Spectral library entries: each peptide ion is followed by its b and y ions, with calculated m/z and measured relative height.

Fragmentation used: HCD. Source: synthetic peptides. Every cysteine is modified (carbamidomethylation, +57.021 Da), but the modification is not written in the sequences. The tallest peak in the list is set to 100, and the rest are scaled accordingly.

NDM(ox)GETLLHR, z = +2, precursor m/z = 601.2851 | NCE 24
175.119 29 = y1
230.077 18 = b2
312.178 40 = y2
377.113 21 = b3
413.233 4 = y7 2+
425.262 29 = y3
434.134 5 = b4
486.750 100 = y8 2+
538.346 14 = y4
544.264 38 = y9 2+
563.177 11 = b5
639.394 36 = y5
664.224 2 = b6
768.436 11 = y6
777.308 8 = b7
825.458 63 = y7
890.392 5 = b8
972.493 18 = y8
1027.451 13 = b9

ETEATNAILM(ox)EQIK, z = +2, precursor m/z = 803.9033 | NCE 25
147.113 15 = y1
231.098 9 = b2
260.197 10 = y2
360.140 13 = b3
388.255 6 = y3
431.177 10 = b4
517.298 20 = y4
532.225 8 = b5
588.818 2 = y10 2+
624.337 2 = y11 2+
646.268 2 = b6
664.333 31 = y5
688.858 7 = y12 2+
717.305 18 = b7
739.382 1 = y13 2+
777.417 100 = y6
830.389 12 = b8
890.502 66 = y7
943.473 4 = b9
961.539 48 = y8
1075.582 62 = y9
1090.509 2 = b10
1176.629 49 = y10
1247.666 20 = y11

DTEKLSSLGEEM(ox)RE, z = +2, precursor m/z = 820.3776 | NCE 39
148.060 7 = y1
217.082 93 = b2
304.162 39 = y2
346.124 32 = b3
451.197 32 = y3
474.219 29 = b4
580.240 14 = y4
587.304 100 = b5
647.819 7 = y11 2+
674.336 11 = b6
709.282 7 = y5
766.304 39 = y6
879.388 14 = y7
966.420 25 = y8
1053.452 57 = y9
1166.536 25 = y10

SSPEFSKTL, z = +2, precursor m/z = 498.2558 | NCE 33
132.102 8 = y1
175.071 16 = b2
233.150 14 = y2
361.245 9 = y3
411.224 100 = y7 2+
448.277 11 = y4
454.740 2 = y8 2+
595.345 31 = y5
724.388 20 = y6
821.440 14 = y7
864.410 1 = b8

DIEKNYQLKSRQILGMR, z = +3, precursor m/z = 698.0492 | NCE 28
175.119 22 = y1
229.118 35 = b2
358.161 7 = b3
476.265 2 = y4
480.774 9 = y8 2+
486.256 2 = b4
544.821 9 = y9 2+
600.299 6 = b5
601.364 11 = y10 2+
665.393 20 = y11 2+
688.370 9 = b11 2+
717.408 4 = y6
746.924 43 = y12 2+
803.946 100 = y13 2+
867.993 65 = y14 2+
932.515 74 = y15 2+
959.514 7 = b16 2+

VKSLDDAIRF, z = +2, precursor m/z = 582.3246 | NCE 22
228.171 100 = b2
499.785 50 = b9 2+
532.790 50 = y9 2+
936.479 100 = y8

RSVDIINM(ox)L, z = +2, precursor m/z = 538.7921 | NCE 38
132.102 3 = y1
244.140 1 = b2
279.137 12 = y2
343.209 3 = b3
393.180 4 = y3
458.236 100 = b4
473.245 2 = b8 2+
571.320 88 = b5
684.404 41 = b6
798.447 50 = b7
945.482 2 = b8

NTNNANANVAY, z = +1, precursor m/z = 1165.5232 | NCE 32
182.081 2 = y1
216.098 44 = b2
253.118 3 = y2
330.141 18 = b3
444.184 36 = b4
515.221 100 = b5
629.264 14 = b6
700.301 47 = b7
814.344 11 = b8
913.412 16 = b9
984.449 3 = b10